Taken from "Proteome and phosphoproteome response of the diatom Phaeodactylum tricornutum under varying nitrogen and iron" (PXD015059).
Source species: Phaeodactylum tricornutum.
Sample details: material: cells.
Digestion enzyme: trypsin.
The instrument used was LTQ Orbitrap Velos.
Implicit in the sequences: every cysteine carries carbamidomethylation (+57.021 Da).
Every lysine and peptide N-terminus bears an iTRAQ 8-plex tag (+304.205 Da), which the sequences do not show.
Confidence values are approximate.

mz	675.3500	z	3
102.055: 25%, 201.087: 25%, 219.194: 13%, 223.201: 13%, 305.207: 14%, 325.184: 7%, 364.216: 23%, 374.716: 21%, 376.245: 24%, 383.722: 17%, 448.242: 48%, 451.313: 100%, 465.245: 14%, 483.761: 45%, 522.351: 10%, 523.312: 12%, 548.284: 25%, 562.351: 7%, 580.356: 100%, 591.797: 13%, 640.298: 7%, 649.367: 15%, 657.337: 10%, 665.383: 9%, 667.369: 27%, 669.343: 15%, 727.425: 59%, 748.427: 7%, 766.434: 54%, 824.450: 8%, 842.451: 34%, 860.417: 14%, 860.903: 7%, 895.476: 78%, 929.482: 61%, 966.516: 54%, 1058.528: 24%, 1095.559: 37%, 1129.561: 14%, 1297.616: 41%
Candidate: AFGSVEAESDFEK
Match probability: 0.99
Other possibilities: none in contention
Mods: only the fixed ones | Explained intensity: 74% | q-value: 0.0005 | Source protein: GrpE protein homolog (PTTT1_LOCUS39085, A0A8J9X6S9) | Residues: 11-23 | Species: Phaeodactylum tricornutum | Measured neutral mass: 2023.028 Da
Fragment assignments:
  580.36 y2
  451.31 y1
  895.48 b6
  929.48 y5
  727.43 y3
  766.43 b5
  966.52 b7
  1297.62 b10
  1095.56 b8
  842.45 y4
  667.37 b4
  102.06 imm. E
  201.09 int. EA
  376.25 b1
  1058.53 y6
  364.22 y3++
  669.34 prec-H2O+++
  1129.56 y7
  465.25 y5++
  523.31 b2
  824.45 y4-H2O
  748.43 b5-H2O
  562.35 y2-H2O